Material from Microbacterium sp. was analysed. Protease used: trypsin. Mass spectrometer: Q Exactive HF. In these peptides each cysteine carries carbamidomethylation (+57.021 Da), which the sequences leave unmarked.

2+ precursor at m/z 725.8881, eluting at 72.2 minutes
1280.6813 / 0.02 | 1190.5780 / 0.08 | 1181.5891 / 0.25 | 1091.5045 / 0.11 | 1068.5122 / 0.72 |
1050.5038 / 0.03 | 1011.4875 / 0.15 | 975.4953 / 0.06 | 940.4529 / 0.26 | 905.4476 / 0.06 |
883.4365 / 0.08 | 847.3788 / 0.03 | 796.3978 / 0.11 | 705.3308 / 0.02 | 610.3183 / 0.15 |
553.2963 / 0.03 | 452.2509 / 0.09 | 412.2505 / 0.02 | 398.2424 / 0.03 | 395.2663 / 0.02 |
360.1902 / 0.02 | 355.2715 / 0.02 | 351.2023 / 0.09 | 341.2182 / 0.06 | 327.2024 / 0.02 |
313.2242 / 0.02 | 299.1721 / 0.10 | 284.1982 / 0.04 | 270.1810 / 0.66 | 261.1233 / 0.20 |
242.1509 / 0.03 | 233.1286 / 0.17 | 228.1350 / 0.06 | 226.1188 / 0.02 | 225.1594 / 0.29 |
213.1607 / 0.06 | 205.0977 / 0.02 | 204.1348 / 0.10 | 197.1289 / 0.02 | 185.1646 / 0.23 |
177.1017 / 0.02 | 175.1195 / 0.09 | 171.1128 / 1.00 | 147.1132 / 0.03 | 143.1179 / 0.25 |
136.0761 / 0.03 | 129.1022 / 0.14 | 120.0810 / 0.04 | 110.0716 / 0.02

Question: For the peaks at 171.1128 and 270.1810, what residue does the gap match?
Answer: A residue mass of 99.0684, that of valine (V), matches the observed gap of 99.0682.

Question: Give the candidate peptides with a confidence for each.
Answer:
1. VAVIGAGSWGTTFGK | 99%

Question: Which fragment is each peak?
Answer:
| m/z | ion |
|---|---|
| 147.1132 | y(1) |
| 204.1348 | y(2) |
| 351.2023 | y(3) |
| 452.2509 | y(4) |
| 553.2963 | y(5) |
| 610.3183 | y(6) |
| 796.3978 | y(7) |
| 883.4365 | y(8) |
| 940.4529 | y(9) |
| 1011.4875 | y(10) |
| 1068.5122 | y(11) |
| 1181.5891 | y(12) |
| 171.1128 | b(2) |
| 270.1810 | b(3) |
| 129.1022 | y(1)-H2O |
| 1050.5038 | y(11)-H2O |
| 143.1179 | a(2) |
| 177.1017 | internal FG-CO |
| 185.1646 | internal VI-CO |
| 205.0977 | internal FG |
| 213.1607 | internal VI |
| 242.1509 | internal IGA |
| 284.1982 | internal AVI |
| 299.1721 | internal IGAG |
| 341.2182 | internal AVIG |
| 120.0810 | immonium F |